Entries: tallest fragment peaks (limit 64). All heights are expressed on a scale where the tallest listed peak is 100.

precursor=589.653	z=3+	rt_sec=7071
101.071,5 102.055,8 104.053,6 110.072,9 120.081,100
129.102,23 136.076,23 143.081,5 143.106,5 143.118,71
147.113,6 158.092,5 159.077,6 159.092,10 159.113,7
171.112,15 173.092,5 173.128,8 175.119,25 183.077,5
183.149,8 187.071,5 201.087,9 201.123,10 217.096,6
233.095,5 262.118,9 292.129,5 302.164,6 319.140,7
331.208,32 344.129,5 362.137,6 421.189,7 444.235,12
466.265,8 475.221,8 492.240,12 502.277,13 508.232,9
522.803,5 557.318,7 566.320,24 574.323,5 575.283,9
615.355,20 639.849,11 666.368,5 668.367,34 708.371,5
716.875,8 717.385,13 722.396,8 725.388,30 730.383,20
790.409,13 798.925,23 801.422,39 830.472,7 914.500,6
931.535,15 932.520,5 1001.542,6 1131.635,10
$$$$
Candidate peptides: {"GIFNGFSITLK(me)EDGVR": "more likely than not", "GIFNGFSITLKED(me)GVR": "less likely", "GIFNGFSITLKE(me)DGVR": "less likely"}
The fragments leave the site open.
Source protein: Solute carrier family 25 member 3 (Slc25a3, Q8VEM8); Protein positions: 97-112; Observed mass: 1765.937 Da
Fragment ions, assuming the first: 175.119 -> y1+ +R, 331.208 -> y3+ +GV, 575.283 -> y5+ +ED, 717.385 -> y6+ +K(me), 830.472 -> y7+ +L, 466.265 -> y8++ +T, 522.803 -> y9++ +I, 1131.635 -> y10+ +S, 566.320 -> y10++, 639.849 -> y11++ +F, 668.367 -> y12++ +G, 725.388 -> y13++ +N, 798.925 -> y14++ +F, 171.112 -> b2+ +GI, 158.092 -> y1-NH3+, 914.500 -> y8-NH3+, 557.318 -> y10-H2O++, 716.875 -> y13-NH3++, 790.409 -> y14-NH3++, 143.118 -> a2+, 173.128 -> internal SI-CO, 201.123 -> internal SI, 262.118 -> internal FN, 292.129 -> internal GFS, 319.140 -> internal FNG, 102.055 -> imm. E, 120.081 -> imm. F

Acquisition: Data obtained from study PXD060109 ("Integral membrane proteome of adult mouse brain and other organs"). The sample under study is from Mus musculus. The enzyme used for digestion was trypsin.